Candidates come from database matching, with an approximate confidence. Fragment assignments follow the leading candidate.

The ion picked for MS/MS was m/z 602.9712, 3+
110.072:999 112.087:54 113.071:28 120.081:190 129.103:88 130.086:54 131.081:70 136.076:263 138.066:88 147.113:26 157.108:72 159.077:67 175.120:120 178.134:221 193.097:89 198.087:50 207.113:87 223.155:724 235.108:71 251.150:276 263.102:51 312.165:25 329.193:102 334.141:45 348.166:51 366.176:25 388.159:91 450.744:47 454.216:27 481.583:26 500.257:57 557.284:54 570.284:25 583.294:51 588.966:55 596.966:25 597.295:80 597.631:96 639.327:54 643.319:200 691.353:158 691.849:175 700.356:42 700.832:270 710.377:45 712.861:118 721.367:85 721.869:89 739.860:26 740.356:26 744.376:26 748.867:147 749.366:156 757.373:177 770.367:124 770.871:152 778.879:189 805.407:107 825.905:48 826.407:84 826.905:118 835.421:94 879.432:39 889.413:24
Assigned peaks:
* 110.072 = imm. H
* 112.087 = imm. R-NH3
* 120.081 = imm. F
* 157.108 = y1-H2O
* 175.120 = y1
* 223.155 = a2
* 251.150 = b2
* 312.165 = y3-NH3
* 329.193 = y3
* 388.159 = b3
* 450.744 = y9^2
* 454.216 = b8^2
* 557.284 = y16^3
* 596.966 = parent-H2O^3
* 597.295 = parent-NH3^3
* 597.631 = parent-NH3^3 iso1
* 639.327 = y7-NH3
* 710.377 = y14^2
* 739.860 = b14^2
* 740.356 = b14^2 iso1
* 770.367 = y15-NH3^2
* 770.871 = y15-NH3^2 iso1
* 778.879 = y15^2
* 826.905 = y16-NH3^2
* 835.421 = y16^2
* 889.413 = b8-H2O
Call: HIDFALTSPFGGGRPGR plus a sodium ion in place of a proton (+21.982 Da), site not determined
Confidence in the match: toss-up

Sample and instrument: The sample was taken from Arabidopsis thaliana. The study examines how abscisic acid signalling regulates mRNA translation efficiency in Arabidopsis through the RNA-binding proteins GRP7 and GRP8. In this proteomics part, FLAG-tagged ribosomal protein eL18 was immunoprecipitated from transgenic seedlings to identify ribosome-associated proteins, with wild-type Col-0 seedlings as the negative control. Digestion of the proteins employed trypsin. Ion dissociation was performed by HCD.